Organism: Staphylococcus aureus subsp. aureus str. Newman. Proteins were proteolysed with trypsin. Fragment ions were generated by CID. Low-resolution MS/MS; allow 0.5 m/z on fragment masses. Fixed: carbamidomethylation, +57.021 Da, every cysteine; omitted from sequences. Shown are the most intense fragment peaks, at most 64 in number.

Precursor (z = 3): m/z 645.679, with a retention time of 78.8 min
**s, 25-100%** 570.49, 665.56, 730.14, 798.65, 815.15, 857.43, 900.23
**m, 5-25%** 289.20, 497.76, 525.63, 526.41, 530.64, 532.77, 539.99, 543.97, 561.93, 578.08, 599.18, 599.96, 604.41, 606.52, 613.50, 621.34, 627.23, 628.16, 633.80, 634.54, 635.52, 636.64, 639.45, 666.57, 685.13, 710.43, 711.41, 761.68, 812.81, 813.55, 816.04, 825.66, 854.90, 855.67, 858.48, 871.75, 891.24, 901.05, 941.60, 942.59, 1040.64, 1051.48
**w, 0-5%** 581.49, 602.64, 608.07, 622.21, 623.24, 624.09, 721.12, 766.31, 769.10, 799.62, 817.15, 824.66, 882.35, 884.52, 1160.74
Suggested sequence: K[+8.0142]GLPYVFAGHFAPQQMK[+8.0142] - 99%
Modified residues: a heavy SILAC label on K1 and a heavy SILAC label on K17; Chemical formula: C79[13C]12H135N19[15N]4O21S; Theoretical neutral mass: 1934.0208 Da; Share of listed intensity explained: 54%; Bonds covered: 14 of 16; Protein match: Bacterial luciferase family protein (NWMN_1525, A0A0H3K8V4); Organism: Staphylococcus aureus; Neutral mass: 1934.015 Da; Stretches of unproven order: P4-Y5, P13-Q14
Interpreted peaks: 639.45 -> y5, 710.43 -> y6 +A, 857.43 -> y7 +F, 497.76 -> y8^2 +H, 1051.48 -> y9 +G, 561.93 -> y10^2 +A, 635.52 -> y11^2 +F, 685.13 -> y12^2 +V, 815.15 -> y14^2 +PY, 871.75 -> y15^2 +L, 900.23 -> y16^2 +G, 813.55 -> b7, 884.52 -> b8 +A, 941.60 -> b9 +G, 539.99 -> b10^2 +H, 613.50 -> b11^2 +F, 761.68 -> b14^2 +APQ, 825.66 -> b15^2 +Q, 891.24 -> b16^2 +M, 621.34 -> y5-H2O, 289.20 -> b3-H2O, 604.41 -> b11-H2O^2, 711.41 -> y6 13C, 858.48 -> y7 13C, 942.59 -> b9 13C